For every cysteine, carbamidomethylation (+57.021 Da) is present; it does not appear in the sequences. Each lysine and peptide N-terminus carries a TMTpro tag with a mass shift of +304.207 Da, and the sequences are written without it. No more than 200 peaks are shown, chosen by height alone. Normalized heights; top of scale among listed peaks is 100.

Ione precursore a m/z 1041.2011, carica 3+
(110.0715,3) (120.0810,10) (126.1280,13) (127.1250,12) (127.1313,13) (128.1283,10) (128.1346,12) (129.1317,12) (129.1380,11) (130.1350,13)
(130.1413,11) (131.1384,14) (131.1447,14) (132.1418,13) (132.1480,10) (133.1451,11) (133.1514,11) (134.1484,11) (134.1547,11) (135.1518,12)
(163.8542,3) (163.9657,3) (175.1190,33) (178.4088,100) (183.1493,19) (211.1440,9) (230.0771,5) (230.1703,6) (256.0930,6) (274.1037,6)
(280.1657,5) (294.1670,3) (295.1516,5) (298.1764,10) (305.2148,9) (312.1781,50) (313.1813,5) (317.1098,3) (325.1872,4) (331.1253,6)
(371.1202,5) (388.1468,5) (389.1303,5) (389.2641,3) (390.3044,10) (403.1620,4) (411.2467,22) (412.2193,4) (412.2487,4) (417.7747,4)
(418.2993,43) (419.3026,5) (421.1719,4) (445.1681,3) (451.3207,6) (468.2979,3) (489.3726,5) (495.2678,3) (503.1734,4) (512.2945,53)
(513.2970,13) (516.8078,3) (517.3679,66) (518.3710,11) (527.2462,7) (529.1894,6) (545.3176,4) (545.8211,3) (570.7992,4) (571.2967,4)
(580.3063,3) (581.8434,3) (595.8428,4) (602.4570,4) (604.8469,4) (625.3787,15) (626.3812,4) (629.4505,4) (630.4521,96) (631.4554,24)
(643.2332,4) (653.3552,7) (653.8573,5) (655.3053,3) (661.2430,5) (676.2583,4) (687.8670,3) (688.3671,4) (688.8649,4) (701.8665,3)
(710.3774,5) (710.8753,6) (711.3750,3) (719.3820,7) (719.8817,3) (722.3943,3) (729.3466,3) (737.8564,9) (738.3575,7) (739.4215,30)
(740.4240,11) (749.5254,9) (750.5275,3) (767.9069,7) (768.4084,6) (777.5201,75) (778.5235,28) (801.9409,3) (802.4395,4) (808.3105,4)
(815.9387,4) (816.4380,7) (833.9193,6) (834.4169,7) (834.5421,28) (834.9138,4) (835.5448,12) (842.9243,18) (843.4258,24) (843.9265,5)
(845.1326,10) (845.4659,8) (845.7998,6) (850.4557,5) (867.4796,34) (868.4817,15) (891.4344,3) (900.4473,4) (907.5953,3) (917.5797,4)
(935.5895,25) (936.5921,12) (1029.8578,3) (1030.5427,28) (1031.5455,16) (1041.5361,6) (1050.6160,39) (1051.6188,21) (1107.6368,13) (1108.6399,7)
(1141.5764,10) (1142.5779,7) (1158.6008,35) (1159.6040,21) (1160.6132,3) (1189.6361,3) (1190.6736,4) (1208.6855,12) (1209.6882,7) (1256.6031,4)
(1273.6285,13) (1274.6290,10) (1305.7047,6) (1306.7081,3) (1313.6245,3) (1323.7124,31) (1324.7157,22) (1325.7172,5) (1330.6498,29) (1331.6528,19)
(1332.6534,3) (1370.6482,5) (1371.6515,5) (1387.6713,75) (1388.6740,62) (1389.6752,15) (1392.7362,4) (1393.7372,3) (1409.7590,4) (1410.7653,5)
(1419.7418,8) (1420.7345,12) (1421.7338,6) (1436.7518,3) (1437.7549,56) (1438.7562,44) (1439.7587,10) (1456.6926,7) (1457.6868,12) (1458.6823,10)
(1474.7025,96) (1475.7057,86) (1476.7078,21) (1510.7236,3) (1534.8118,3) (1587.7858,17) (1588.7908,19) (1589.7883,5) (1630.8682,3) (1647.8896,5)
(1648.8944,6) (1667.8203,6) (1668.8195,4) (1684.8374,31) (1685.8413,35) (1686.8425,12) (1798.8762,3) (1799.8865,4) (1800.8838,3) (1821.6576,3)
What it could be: {"LVLFGTDGTDNPLSGGDQYQNITVHR": "99%"}
Formula: C130[13C]7H214N36[15N]2O45
Theoretical neutral mass: 3120.5801 Da
Share of listed intensity explained: 87%
Backbone bonds with an ion: 25 of 25
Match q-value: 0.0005
Protein match: X-ray repair cross-complementing protein 5 (XRCC5, P13010)
Residues: 56-81
Observed mass: 3120.581 Da
Termini: one end was not made by the enzyme
Order not fixed by the main ion series: none
Fragment annotation: 110.0715 imm H | 120.0810 imm F | 126.1280 tag reporter | 127.1250 tag reporter | 127.1313 tag reporter | 128.1283 tag reporter | 128.1346 tag reporter | 129.1317 tag reporter | 129.1380 tag reporter | 130.1350 tag reporter | 130.1413 tag reporter | 131.1384 tag reporter | 131.1447 tag reporter | 132.1418 tag reporter | 132.1480 tag reporter | 133.1451 tag reporter | 133.1514 tag reporter | 134.1484 tag reporter | 134.1547 tag reporter | 135.1518 tag reporter | 175.1190 y1 | 183.1493 PL-CO internal | 211.1440 PL internal | 230.0771 DN internal | 256.0930 GTD-H2O internal | 274.1037 GTD internal | 280.1657 PLS-H2O internal | 294.1670 y2-H2O | 295.1516 y2-NH3 | 298.1764 PLS internal | 305.2148 whole tag | 312.1781 y2 | 313.1813 y2 isotope | 317.1098 SGGD internal | 325.1872 NPL internal | 331.1253 TDN internal | 388.1468 GTDN internal | 389.1303 DGTD internal | 390.3044 a1 | 411.2467 y3 | 412.2193 NPLS internal | 412.2487 y3 isotope | 418.2993 b1 | 419.3026 b1 isotope | 421.1719 FGTD internal | 489.3726 a2 | 495.2678 y4-NH3 | 512.2945 y4 | 513.2970 y4 isotope | 517.3679 b2 | 518.3710 b2 isotope | 527.2462 PLSGGD internal | 570.7992 y9-H2O 2+ | 571.2967 y9-H2O 2+ isotope | 602.4570 a3 | 625.3787 y5 | 626.3812 y5 isotope | 630.4521 b3 | 631.4554 b3 isotope | 722.3943 y6-NH3 | 729.3466 y13-NH3 2+ | 737.8564 y13 2+ | 738.3575 y13 2+ isotope | 739.4215 y6 | 740.4240 y6 isotope | 749.5254 a4 | 750.5275 a4 isotope | 777.5201 b4 | 778.5235 b4 isotope | 833.9193 y15-H2O 2+ | 834.4169 y15-NH3 2+ | 834.5421 b5 | 834.9138 y15-NH3 2+ isotope | 835.5448 b5 isotope | 842.9243 y15 2+ | 843.4258 y15 2+ isotope | 843.9265 y15 2+ 2nd isotope | 850.4557 y7-NH3 | 867.4796 y7 | 868.4817 y7 isotope | 891.4344 y16-NH3 2+ | 907.5953 a6 | 917.5797 b6-H2O | 935.5895 b6 | 936.5921 b6 isotope | 1030.5427 y8 | 1031.5455 y8 isotope | 1050.6160 b7 | 1051.6188 b7 isotope | 1107.6368 b8 | 1108.6399 b8 isotope | 1141.5764 y9-NH3 | 1142.5779 y9-NH3 isotope | 1158.6008 y9 | 1159.6040 y9 isotope | 1160.6132 y9 2nd isotope | 1190.6736 b9-H2O | 1208.6855 b9 | 1209.6882 b9 isotope | 1256.6031 y10-NH3 | 1273.6285 y10 | 1274.6290 y10 isotope | 1305.7047 b10-H2O | 1306.7081 b10-H2O isotope | 1313.6245 y11-NH3 | 1323.7124 b10 | 1324.7157 b10 isotope | 1325.7172 b10 2nd isotope | 1330.6498 y11 | 1331.6528 y11 isotope | 1332.6534 y11 2nd isotope | 1370.6482 y12-NH3 | 1371.6515 y12-NH3 isotope | 1387.6713 y12 | 1388.6740 y12 isotope | 1389.6752 y12 2nd isotope | 1409.7590 a11 | 1410.7653 a11 isotope | 1419.7418 b11-H2O | 1420.7345 b11-NH3 | 1421.7338 b11-NH3 isotope | 1437.7549 b11 | 1438.7562 b11 isotope | 1439.7587 b11 2nd isotope | 1456.6926 y13-H2O | 1457.6868 y13-NH3 | 1458.6823 y13-NH3 isotope | 1474.7025 y13 | 1475.7057 y13 isotope | 1476.7078 y13 2nd isotope | 1534.8118 b12 | 1587.7858 y14 | 1588.7908 y14 isotope | 1589.7883 y14 2nd isotope | 1630.8682 b13-NH3 | 1647.8896 b13 | 1648.8944 b13 isotope | 1667.8203 y15-NH3 | 1668.8195 y15-NH3 isotope | 1684.8374 y15 | 1685.8413 y15 isotope | 1686.8425 y15 2nd isotope | 1798.8762 y16 | 1799.8865 y16 isotope | 1800.8838 y16 2nd isotope

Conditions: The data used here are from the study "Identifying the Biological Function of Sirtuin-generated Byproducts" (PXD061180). Biological source: Homo sapiens. HCT116 NP-40 lysates treated 30 min with 1 mM metabolite or water, heated 48-58 °C, soluble fraction pooled, SP3 trypsin/LysC digestion, TMTpro labelling, basic RP fractionation (12 fractions), nanoLC-MS/MS on Orbitrap Fusion Lumos, HCD MS2. Protein digestion was performed with trypsin. Instrument: Orbitrap Fusion Lumos, HCD.